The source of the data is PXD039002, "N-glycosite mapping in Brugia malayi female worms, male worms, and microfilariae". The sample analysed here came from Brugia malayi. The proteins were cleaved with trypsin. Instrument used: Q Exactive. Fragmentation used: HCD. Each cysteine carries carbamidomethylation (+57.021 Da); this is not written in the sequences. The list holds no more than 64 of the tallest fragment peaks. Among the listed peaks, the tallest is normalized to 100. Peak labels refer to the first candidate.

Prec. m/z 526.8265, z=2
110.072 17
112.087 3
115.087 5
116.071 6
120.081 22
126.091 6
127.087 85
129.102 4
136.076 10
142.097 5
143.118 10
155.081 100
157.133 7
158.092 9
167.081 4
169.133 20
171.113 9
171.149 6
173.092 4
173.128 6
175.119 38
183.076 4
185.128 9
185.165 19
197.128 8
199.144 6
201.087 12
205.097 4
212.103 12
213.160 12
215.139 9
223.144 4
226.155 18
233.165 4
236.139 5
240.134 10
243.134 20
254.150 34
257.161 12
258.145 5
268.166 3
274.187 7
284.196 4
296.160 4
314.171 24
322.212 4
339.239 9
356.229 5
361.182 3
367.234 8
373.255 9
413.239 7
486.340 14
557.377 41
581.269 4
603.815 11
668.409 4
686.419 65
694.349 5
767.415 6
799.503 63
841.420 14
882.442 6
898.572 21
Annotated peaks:
| m/z | ion |
|---|---|
| 112.087 | immonium R-NH3 |
| 127.087 | a2 |
| 155.081 | b2 |
| 157.133 | int AI-CO |
| 158.092 | y1-NH3 |
| 169.133 | int PV-CO |
| 171.149 | int VV-CO |
| 173.092 | int EA-CO |
| 175.119 | y1 |
| 183.076 | int EA-H2O |
| 185.128 | int AI |
| 185.165 | int VL-CO |
| 197.128 | int PV |
| 199.144 | int VV |
| 201.087 | int EA |
| 213.160 | int VL |
| 215.139 | int LE-CO |
| 226.155 | a3 |
| 236.139 | b3-H2O |
| 243.134 | int LE |
| 254.150 | b3 |
| 257.161 | y2-NH3 |
| 274.187 | y2 |
| 284.196 | int AIV |
| 296.160 | int LEA-H2O |
| 314.171 | int LEA |
| 339.239 | a4 |
| 356.229 | y3-NH3 |
| 367.234 | b4 |
| 373.255 | y3 |
| 413.239 | int VLEA |
| 486.340 | y4 |
| 557.377 | y5 |
| 668.409 | y6-H2O |
| 686.419 | y6 |
| 799.503 | y7 |
| 898.572 | y8 |
Likeliest peptide: GPVLEAIVVR
Assignment confidence: 0.99
PTMs: none
Monoisotopic mass: 1051.6390 Da
Error: -0.5 ppm
Matched intensity: 79%
Protein: U5 small nuclear ribonucleoprotein 200 kDa helicase (Bma-snrp-200, A0A0H5S2Y0)
Location: 634-643
Organism: Brugia malayi
Measured neutral mass: 1051.638 Da
Probable second peptide in the scan: VASIPNLDGIHVGER/3 at m/z 526.29, with b2 171.113, b3 258.145, y3 361.182, y7 767.415, y8 882.442